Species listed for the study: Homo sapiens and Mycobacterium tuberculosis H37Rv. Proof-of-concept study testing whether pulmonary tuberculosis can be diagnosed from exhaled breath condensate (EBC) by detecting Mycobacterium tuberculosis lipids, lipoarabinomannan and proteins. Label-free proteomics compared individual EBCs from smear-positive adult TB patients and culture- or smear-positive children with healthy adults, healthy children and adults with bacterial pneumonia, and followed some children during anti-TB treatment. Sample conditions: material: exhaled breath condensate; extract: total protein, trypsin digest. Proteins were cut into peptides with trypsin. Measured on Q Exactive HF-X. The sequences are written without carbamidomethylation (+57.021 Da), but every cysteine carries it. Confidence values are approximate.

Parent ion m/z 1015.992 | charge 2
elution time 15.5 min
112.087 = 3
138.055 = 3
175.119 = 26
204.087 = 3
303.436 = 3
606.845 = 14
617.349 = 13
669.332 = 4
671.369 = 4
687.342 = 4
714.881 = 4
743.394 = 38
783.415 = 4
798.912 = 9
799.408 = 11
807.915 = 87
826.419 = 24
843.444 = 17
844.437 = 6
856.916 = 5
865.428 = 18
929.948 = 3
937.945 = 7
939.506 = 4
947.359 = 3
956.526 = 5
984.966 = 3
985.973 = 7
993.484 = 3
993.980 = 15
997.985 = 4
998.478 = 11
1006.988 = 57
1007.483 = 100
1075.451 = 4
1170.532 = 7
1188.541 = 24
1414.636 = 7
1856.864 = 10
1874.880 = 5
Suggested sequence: ATEDEGSEQKIPEATNRR (99%)
PTMs: none
Calculated mass: 2029.9665 Da
From protein: Antithrombin-III (SERPINC1, P01008)
Location: 62-79
Observed mass: 2029.969 Da
Order not fixed by the main ion series: A1-T2, P12-E13, A14-R17
Peak assignments:
112.087 = 3 [immonium R-NH3]
138.055 = 3 [unassigned]
175.119 = 26 [y1+]
204.087 = 3 [unassigned]
303.436 = 3 [unassigned]
606.845 = 14 [y10++]
617.349 = 13 [y5+]
669.332 = 4 [internal PEATNR]
671.369 = 4 [y11++]
687.342 = 4 [unassigned]
714.881 = 4 [y12++]
743.394 = 38 [y13++]
783.415 = 4 [unassigned]
798.912 = 9 [y14-H2O++]
799.408 = 11 [y14-NH3++]
807.915 = 87 [y14++]
826.419 = 24 [y7-NH3+]
843.444 = 17 [y7+]
844.437 = 6 [unassigned]
856.916 = 5 [y15-NH3++]
865.428 = 18 [y15++]
929.948 = 3 [y16++]
937.945 = 7 [unassigned]
939.506 = 4 [y8-NH3+]
947.359 = 3 [b9+]
956.526 = 5 [y8+]
984.966 = 3 [unassigned]
985.973 = 7 [unassigned]
993.484 = 3 [unassigned]
993.980 = 15 [unassigned]
997.985 = 4 [unassigned]
998.478 = 11 [unassigned]
1006.988 = 57 [parent-H2O++]
1007.483 = 100 [parent-NH3++]
1075.451 = 4 [b10+]
1170.532 = 7 [b11-H2O+]
1188.541 = 24 [b11+]
1414.636 = 7 [b13+]
1856.864 = 10 [b17+]
1874.880 = 5 [unassigned]